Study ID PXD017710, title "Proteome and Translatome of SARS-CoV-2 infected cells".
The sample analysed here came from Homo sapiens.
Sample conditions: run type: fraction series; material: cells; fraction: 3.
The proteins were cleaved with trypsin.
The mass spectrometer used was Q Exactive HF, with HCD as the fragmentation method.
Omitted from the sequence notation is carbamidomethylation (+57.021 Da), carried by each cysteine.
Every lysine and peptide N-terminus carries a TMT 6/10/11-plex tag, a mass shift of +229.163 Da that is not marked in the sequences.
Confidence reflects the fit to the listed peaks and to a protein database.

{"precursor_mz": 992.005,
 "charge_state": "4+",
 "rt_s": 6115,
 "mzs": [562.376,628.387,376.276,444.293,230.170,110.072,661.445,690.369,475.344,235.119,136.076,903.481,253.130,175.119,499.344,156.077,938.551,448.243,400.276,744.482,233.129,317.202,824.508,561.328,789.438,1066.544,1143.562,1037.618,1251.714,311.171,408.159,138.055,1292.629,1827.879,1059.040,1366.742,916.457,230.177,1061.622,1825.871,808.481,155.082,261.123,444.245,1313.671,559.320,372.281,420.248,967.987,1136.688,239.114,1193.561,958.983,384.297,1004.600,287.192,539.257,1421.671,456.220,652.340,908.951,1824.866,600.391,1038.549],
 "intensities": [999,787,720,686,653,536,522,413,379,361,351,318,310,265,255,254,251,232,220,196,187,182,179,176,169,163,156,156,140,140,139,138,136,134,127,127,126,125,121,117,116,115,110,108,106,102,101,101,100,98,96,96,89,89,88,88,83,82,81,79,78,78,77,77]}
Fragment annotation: y1 at 376.276; y2 at 475.344; y3 at 562.376; y4 at 661.445; y5 at 808.481; y17^2 at 1066.544; b1 at 287.192; b2 at 400.276; b3 at 499.344; b4 at 628.387; b6 at 824.508; b7 at 938.551; b8 at 1037.618; b9 at 1136.688; b10 at 1251.714; b11 at 1366.742; b17^2 at 967.987; y5-CH4SO at 744.482; y7-CH4SO at 1004.600; y8-CH4SO at 1061.622; b16-NH3^2 at 908.951; b17-H2O^2 at 958.983; b19-H2O^2 at 1059.040; a2 at 372.281; a4 at 600.391; internal-GP at 155.082; internal-PY-CO at 233.129; internal-TH at 239.114; internal-PY at 261.123; internal-PVN at 311.171; internal-PYM[Oxidation] at 408.159; H immonium at 110.072; Y immonium at 136.076; tag ion at 230.170
Assignment: GLVEPVNVVDN[Deamidated]GDGTHTVTYTPSQEGPYM[Oxidation]VSVK (strong, 95%)
Calculated monoisotopic mass: 3963.9818 Da | Intensity explained: 61% | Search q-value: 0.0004 | Protein match: Filamin-B (FLNB, O75369) | Position in protein: 1464-1496 | Taxon: Homo sapiens | Precursor neutral mass: 3963.991 Da | Order not shown by the fragments: P5-V6, G12-H16, V18-Y28